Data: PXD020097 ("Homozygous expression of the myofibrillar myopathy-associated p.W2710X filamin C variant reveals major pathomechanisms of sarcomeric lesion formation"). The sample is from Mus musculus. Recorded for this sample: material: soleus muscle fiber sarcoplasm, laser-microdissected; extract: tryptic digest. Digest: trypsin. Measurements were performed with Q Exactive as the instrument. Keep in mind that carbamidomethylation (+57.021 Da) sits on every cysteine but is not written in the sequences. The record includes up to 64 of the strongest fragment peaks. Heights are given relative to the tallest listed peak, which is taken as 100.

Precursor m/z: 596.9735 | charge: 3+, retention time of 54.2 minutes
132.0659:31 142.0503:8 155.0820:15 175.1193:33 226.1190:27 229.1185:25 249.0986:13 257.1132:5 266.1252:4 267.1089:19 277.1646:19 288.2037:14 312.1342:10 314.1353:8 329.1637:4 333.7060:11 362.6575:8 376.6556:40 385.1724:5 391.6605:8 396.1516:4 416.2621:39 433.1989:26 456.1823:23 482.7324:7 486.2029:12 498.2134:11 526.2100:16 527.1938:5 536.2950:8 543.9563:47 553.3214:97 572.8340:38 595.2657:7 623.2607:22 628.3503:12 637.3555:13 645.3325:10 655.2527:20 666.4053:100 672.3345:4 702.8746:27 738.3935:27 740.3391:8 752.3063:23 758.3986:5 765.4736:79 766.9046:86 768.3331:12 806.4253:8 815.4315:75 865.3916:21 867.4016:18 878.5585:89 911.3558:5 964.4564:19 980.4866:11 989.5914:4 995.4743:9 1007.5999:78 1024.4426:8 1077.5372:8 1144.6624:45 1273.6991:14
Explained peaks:
- y1 +R, 175.12
- y2 +L, 288.20
- y3 +Q, 416.26
- y4 +H, 553.32
- y4(2+), 277.16
- y5 +L, 666.41
- y5(2+), 333.71
- y6 +V, 765.47
- y7 +L, 878.56
- y8 +E, 1007.60
- y9 +H, 1144.66
- y9(2+), 572.83
- y10 +E, 1273.70
- y10(2+), 637.36
- y11(2+) +M, 702.87
- y12(2+) +A, 738.39
- y13(2+) +G, 766.90
- b2 +(ac)-TP(ox), 257.11
- b3 +G, 314.14
- b4 +A, 385.17
- b7(2+) +MEH, 391.66
- b8 +E, 911.36
- b8(2+), 456.18
- b9 +L, 1024.44
- y4-NH3, 536.30
- y8-H2O, 989.59
- y10-H2O(2+), 628.35
- y13-NH3(2+), 758.40
- a2, 229.12
- internal EH-H2O, 249.10
- internal HQ, 266.13
- internal EH, 267.11
- internal EHE, 396.15
- internal MEHE, 527.19
Possible sequences:
- (ac)-TP(ox)GAMEHELVLHQLR - strong, 90%
Modified residues: acetylation on the N-terminus and oxidation on P2
Molecular formula: C77H125N23O24S
Calculated mass: 1787.8989 Da
Explained intensity: 64%